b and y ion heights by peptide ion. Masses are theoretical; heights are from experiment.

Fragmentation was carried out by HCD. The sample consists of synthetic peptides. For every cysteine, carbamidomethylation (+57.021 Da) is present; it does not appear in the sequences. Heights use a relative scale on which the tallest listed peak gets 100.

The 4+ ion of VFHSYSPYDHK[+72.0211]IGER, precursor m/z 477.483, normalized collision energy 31
175.119	54	y1
181.095	6	y3++
192.605	1	b3++
236.121	1	b4++
247.144	12	b2
304.162	15	y2
337.695	1	y5++
361.183	52	y3
384.203	19	b3
396.200	31	y9+++
406.225	49	y6++
409.695	4	b7++
425.211	1	y10+++
463.738	19	y7++
471.235	15	b4
474.267	38	y4
545.270	39	y8++
554.262	10	y13+++
578.270	1	b14+++
593.796	100	y9++
603.285	2	y14+++
634.298	10	b5
637.312	20	y10++
674.383	16	y5
717.328	6	b11++
718.844	2	y11++
721.330	7	b6
762.360	29	y12++
811.442	21	y6
926.469	10	y7
1089.532	8	y8
1273.617	1	y10

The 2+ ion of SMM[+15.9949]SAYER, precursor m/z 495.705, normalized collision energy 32
175.119	29	y1
219.080	31	b2
269.635	1	y4++
304.162	16	y2
366.115	11	b3
386.668	18	y6++
452.189	11	y7++
453.147	1	b4
467.225	31	y3
524.184	1	b5
538.262	31	y4
625.294	100	y5
772.329	81	y6
816.290	1	b7
903.370	2	y7

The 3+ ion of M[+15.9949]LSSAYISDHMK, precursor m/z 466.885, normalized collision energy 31
147.113	53	y1
208.110	7	y3++
261.127	30	b2
278.153	13	y2
309.139	5	y5++
348.159	26	b3
365.681	12	y6++
415.212	29	y3
435.191	5	b4
447.213	18	y7++
482.731	1	y8++
506.228	11	b5
530.239	5	y4
569.763	11	y10++
617.271	100	y5
669.291	7	b6
730.355	52	y6
893.419	10	y7
964.456	1	y8

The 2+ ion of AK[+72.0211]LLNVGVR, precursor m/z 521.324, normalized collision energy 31
175.119	41	y1
272.160	68	b2
274.187	2	y2
331.209	16	y3
385.245	10	b3
430.277	5	y4
485.806	2	y8++
498.329	3	b4
544.320	23	y5
657.404	58	y6
770.488	100	y7
970.604	1	y8

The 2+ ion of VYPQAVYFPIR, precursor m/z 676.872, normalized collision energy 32
175.119	34	y1
263.139	16	b2
288.203	3	y2
348.197	2	y5++
360.192	1	b3
385.256	31	y3
397.732	1	y6++
433.250	2	y7++
497.279	4	y8++
532.324	14	y4
545.806	53	y9++
559.287	6	b5
627.338	4	y10++
658.356	4	b6
695.388	51	y5
794.456	39	y6
865.493	100	y7
968.488	1	b8
993.552	19	y8
1090.604	68	y9
1178.625	4	b10
1253.668	1	y10

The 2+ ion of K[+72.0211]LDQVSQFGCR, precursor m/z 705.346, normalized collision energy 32
175.119	100	y1
314.207	24	b2
377.669	2	y6++
392.171	6	y3
557.293	6	b4
656.361	5	b5
667.298	1	y5
754.330	15	y6
853.398	3	y7
981.457	2	y8
1018.520	4	b8
1075.542	1	b9

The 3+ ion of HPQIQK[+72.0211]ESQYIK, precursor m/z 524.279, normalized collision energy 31
147.113	100	y1
235.119	70	b2
238.634	6	b4++
260.197	24	y2
276.163	5	y4++
319.679	5	y5++
363.178	49	b3
402.722	35	b6++
423.260	28	y3
467.243	40	b7++
476.262	42	b4
510.759	8	b8++
551.319	7	y4
604.320	62	b5
638.351	73	y5
656.320	18	b10++
767.393	82	y6
804.436	14	b6
933.479	18	b7
967.509	21	y7
1311.633	1	b10

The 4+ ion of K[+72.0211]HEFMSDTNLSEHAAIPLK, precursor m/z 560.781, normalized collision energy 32
147.113	72	y1
260.197	6	y2
307.650	4	b4++
338.182	48	b2
357.250	70	y3
375.237	6	y7++
416.687	16	b6++
439.758	1	y8++
467.225	54	b3
470.334	5	y4
483.274	34	y9++
497.886	4	b12+++
499.263	1	y14+++
539.816	18	y10++
541.371	2	y5
596.838	21	y11++
612.408	17	y6
614.293	100	b4
647.362	19	y12++
704.875	16	y13++
745.334	37	b5
746.325	9	b12++
748.391	4	y14++
749.467	2	y7
813.911	1	y15++
832.366	3	b6
878.509	3	y8
887.446	1	y16++
947.393	12	b7
965.541	11	y9
1048.440	3	b8
1078.625	1	y10
1162.483	1	b9
1192.668	1	y11

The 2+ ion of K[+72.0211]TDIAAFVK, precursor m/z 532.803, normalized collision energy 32
147.113	70	y1
246.181	27	y2
268.166	2	y5++
301.163	5	b5++
302.171	41	b2
393.250	37	y3
417.198	41	b3
464.287	25	y4
530.282	10	b4
535.324	26	y5
601.319	8	b5
648.408	16	y6
672.356	13	b6
763.435	100	y7
819.425	7	b7
864.483	89	y8

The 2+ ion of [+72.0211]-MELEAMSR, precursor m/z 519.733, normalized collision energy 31
175.119	45	y1
204.069	84	b1
232.618	1	y4++
262.151	25	y2
297.139	1	y5++
333.111	67	b2
353.681	1	y6++
393.191	26	y3
418.203	4	y7++
446.196	16	b3
464.229	88	y4
593.271	100	y5
646.275	6	b5
706.355	75	y6
777.316	1	b6
835.398	38	y7
864.348	1	b7

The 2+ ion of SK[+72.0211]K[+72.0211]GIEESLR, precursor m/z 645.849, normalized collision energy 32
175.119	16	y1
288.155	47	b2
288.203	4	y2
375.235	22	y3
488.271	29	b3
502.275	11	y8++
504.278	10	y4
545.293	5	b4
558.793	1	b9++
602.333	21	y9++
633.320	25	y5
658.377	2	b5
746.404	11	y6
787.420	1	b6
803.426	100	y7
1003.494	1	b8
1003.542	81	y8
1203.658	1	y9